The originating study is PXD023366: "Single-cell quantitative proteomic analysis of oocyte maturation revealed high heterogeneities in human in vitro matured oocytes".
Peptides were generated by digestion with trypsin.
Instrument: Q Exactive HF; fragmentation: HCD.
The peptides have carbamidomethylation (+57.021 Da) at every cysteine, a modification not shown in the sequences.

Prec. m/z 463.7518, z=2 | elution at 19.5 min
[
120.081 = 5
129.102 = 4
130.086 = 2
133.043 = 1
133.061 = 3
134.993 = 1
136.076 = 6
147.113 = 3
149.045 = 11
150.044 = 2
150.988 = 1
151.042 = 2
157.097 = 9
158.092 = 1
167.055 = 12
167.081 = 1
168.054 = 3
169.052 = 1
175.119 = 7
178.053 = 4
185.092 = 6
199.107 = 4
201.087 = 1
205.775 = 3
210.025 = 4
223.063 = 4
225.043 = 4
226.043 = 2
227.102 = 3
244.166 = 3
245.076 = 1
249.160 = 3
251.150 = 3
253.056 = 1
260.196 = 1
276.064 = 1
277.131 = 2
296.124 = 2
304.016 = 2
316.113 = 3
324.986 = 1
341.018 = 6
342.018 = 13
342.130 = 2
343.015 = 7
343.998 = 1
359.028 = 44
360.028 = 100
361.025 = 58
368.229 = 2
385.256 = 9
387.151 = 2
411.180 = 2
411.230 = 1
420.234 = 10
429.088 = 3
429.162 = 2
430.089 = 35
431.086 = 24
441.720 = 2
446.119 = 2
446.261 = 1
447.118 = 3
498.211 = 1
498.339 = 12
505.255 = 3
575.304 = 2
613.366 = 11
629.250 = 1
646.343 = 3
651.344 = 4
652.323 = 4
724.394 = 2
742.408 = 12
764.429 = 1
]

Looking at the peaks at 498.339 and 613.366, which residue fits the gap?
The step is 115.027; aspartate (D) has residue mass 115.027 and matches it.

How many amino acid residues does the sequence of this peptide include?
The peptide is 8 residues long.

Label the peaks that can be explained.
{"157.097": "a2", "158.092": "y1-NH3", "167.081": "b2-H2O", "175.119": "y1", "185.092": "b2", "296.124": "b3-H2O", "368.229": "y3-NH3", "385.256": "y3", "411.230": "y7-H2O^2+", "420.234": "y7^2+", "429.162": "b4", "498.339": "y4", "613.366": "y5", "724.394": "y6-H2O", "742.408": "y6"}

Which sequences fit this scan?
SPEDLPLR [confident, 99%]

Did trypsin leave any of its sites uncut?
Count: 0.

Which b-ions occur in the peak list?
b2 and b4.

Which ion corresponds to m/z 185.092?
m/z 185.092 corresponds to b2, i.e. the first 2 residues (SP), charge 1+.

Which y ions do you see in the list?
y1, y3, y4, y5, y6 and y7.